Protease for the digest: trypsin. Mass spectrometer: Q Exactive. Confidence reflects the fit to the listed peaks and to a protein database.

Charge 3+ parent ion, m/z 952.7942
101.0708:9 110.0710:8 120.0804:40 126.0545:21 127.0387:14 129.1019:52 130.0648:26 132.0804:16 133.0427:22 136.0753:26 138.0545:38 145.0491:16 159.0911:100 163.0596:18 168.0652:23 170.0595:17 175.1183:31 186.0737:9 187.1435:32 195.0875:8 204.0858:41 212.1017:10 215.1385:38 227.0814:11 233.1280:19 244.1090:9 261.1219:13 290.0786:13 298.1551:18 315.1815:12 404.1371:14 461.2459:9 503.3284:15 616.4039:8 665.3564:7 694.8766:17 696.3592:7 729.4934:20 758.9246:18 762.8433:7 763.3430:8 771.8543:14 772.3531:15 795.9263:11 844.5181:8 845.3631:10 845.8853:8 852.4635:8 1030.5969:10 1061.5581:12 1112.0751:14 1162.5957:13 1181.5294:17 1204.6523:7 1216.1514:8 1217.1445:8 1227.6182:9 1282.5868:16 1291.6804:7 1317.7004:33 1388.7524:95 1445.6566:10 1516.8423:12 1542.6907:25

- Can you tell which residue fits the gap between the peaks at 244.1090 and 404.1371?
  The observed gap, 160.0281, agrees with the residue mass of cysteine (C) with carbamidomethylation, 160.0306.

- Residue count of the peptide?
  The peptide has 24 residues.

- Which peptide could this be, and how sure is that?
  WGC(cam)ETTGQAYWKPSSSWDLISLKR [99%]

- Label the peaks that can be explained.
  W immonium at 159.0911; y12+ at 1388.7524; y1+ at 175.1183; Y immonium at 136.0753; C(cam) immonium at 133.0427; y6+ at 729.4934; y13++ at 758.9246; y12++ at 694.8766; y4+ at 503.3284; y19++ at 1112.0751; b3+ at 404.1371; y20++ at 1162.5957; y13+ at 1516.8423; y18++ at 1061.5581; y8+ at 1030.5969; Q immonium at 101.0708; b2+ at 244.1090; y7+ at 844.5181; y5+ at 616.4039; y10+ at 1204.6523; y11+ at 1291.6804
Likely also present: TLFPYTGTNEDELTFR, 2+, precursor 952.46. Ions: b2+ at 215.1385; y5+ at 665.3564; y10+ at 1181.5294; y11+ at 1282.5868; y13+ at 1542.6907